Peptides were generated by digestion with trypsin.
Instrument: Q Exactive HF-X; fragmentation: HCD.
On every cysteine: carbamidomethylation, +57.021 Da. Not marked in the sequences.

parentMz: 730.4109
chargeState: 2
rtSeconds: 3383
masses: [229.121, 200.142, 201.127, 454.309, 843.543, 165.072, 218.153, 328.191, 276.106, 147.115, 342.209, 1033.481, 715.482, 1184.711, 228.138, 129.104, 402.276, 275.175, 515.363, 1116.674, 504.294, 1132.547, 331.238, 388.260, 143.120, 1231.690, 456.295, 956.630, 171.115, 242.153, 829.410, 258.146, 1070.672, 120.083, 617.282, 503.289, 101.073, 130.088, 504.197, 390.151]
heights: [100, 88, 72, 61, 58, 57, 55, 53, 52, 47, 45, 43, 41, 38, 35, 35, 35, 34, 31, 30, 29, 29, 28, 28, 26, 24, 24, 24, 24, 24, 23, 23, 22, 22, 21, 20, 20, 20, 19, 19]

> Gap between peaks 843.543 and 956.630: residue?
Measured gap 113.087 versus residue mass 113.084: a match to leucine or isoleucine (L/I).

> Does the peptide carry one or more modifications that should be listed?
Yes. Modification(s): oxidation on M1.

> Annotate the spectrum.
  147.115 y1 +K
  218.153 y2 +A
  331.238 y3 +L
  402.276 y4 +A
  515.363 y5 +L
  715.482 y7 +SI
  843.543 y8 +Q
  956.630 y9 +I
  1070.672 y10 +N
  1184.711 y11 +N
  276.106 b2 +M[+15.9949]Q
  390.151 b3 +N
  504.197 b4 +N
  617.282 b5 +I
  129.104 y1-18
  130.088 y1-17
  200.142 y2-18
  201.127 y2-17
  101.073 Q immonium

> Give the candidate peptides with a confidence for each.
M[+15.9949]QNNIQSILALAK (confidence 0.99)
Further peaks fit a co-eluting peptide: DIVVSMDDMPPLK, charge 2, m/z 730.37; its peaks: b2 229.121, b3 328.191, y4 454.309, y9 1033.481, y10 1132.547